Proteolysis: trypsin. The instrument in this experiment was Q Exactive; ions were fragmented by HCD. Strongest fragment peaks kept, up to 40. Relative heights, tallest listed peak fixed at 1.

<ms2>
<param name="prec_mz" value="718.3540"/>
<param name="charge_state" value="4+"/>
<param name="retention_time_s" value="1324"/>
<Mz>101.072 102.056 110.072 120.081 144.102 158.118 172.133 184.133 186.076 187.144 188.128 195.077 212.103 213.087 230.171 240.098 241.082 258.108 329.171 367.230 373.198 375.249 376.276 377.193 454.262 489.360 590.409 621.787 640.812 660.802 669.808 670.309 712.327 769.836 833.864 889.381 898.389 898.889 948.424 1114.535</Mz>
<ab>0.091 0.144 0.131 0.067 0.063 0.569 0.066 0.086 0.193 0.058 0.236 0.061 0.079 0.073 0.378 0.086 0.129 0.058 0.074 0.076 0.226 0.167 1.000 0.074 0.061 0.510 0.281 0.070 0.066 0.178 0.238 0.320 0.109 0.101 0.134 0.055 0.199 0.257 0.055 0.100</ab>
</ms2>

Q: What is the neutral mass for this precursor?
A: 2869.387 Da, calculated as (m/z − 1.00728) × 4.

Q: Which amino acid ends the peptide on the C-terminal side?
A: Lysine, written K.

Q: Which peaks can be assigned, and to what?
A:
- y1, 376.276
- y2, 489.360
- y3, 590.409
- b1, 367.230
- b2, 454.262
- b8, 1114.535
- b11^2, 712.327
- b12^2, 769.836
- b13^2, 833.864
- b14^2, 898.389
- b5-17^2, 377.193
- b14-18^2, 889.381
- QE-18 internal, 240.098
- QE internal, 258.108
- imm Q, 101.072
- imm E, 102.056
- imm H, 110.072
- whole tag, 230.171
- b14^2 isotope, 898.889

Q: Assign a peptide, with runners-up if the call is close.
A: {"[TMT6plex]-HSSTQTQDGHDDQEVEEQTLK[TMT6plex]": "99%"}

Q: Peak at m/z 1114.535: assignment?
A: The peak at m/z 1114.535 is assigned to b8, which represents the first 8 residues (HSSTQTQD), charge 1+.

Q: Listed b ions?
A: b1, b2, b8, b11, b12, b13 and b14.